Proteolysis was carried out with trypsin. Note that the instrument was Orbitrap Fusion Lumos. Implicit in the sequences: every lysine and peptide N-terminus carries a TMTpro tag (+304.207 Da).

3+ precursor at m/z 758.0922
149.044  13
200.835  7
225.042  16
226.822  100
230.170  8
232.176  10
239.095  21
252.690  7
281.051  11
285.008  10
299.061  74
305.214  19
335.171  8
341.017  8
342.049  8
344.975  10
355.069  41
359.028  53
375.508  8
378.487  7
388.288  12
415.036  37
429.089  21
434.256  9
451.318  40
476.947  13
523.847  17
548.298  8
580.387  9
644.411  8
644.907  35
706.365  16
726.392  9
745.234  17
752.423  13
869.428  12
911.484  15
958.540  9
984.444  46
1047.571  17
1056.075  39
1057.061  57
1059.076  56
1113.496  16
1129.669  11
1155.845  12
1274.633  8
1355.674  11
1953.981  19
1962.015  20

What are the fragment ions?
[(451.318, "y1 +K"), (523.847, "y3^2 +YK"), (580.387, "y4^2 +I"), (644.907, "y5^2 +E"), (434.256, "b1 +E"), (548.298, "b2 +N"), (706.365, "b4 +GT"), (869.428, "b5 +Y"), (1113.496, "b7 +N(+0.98)E"), (911.484, "b10^2 +IYK"), (305.214, "whole tag")]

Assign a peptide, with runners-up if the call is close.
ENGTYN(+0.98)EIYKK
P(correct): 99%
Lower-ranked matches: nothing close